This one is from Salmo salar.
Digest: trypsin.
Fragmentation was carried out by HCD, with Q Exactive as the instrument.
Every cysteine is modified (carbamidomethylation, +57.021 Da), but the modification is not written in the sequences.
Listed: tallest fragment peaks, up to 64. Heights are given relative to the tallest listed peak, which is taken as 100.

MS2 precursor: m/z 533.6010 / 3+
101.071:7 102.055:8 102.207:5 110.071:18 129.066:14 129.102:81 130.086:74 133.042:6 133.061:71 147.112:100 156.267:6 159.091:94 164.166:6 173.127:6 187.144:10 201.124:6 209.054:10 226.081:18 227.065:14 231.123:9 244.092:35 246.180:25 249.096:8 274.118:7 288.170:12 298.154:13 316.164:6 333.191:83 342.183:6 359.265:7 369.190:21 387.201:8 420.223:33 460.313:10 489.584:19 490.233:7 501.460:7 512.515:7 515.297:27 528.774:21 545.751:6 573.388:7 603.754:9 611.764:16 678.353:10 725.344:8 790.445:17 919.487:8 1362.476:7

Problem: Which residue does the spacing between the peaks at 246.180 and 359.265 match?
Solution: The gap comes to 113.085. The residue that fits is leucine or isoleucine (L/I), residue mass 113.084.

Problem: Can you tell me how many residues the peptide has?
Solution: 14 residues.

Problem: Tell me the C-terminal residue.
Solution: The residue is lysine (K).

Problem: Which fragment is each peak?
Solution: {"y1": 147.112, "y1-H2O": 129.102, "y1-NH3": 130.086, "b2": 244.092, "y2": 246.180, "y9²⁺": 528.774, "Imm-H": 110.071, "b2-H2O": 226.081, "y7": 790.445, "b11-H2O²⁺": 611.764, "b2-NH3": 227.065, "y12²⁺": 678.353, "y4": 460.313, "y8": 919.487, "Imm-E": 102.055, "Imm-Q": 101.071, "y3": 359.265, "y5": 573.388, "Imm-C(cam)": 133.042}

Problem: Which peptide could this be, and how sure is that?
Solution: DQNGKHEGCLTLVK (prob. 99%)

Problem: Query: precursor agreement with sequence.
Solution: Against the calculated m/z of 533.6034, the error is -4.4 ppm.

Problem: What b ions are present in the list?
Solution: b2.

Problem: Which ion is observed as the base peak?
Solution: You are looking at y1 at m/z 147.112, which corresponds to the last residue (K), charge 1+.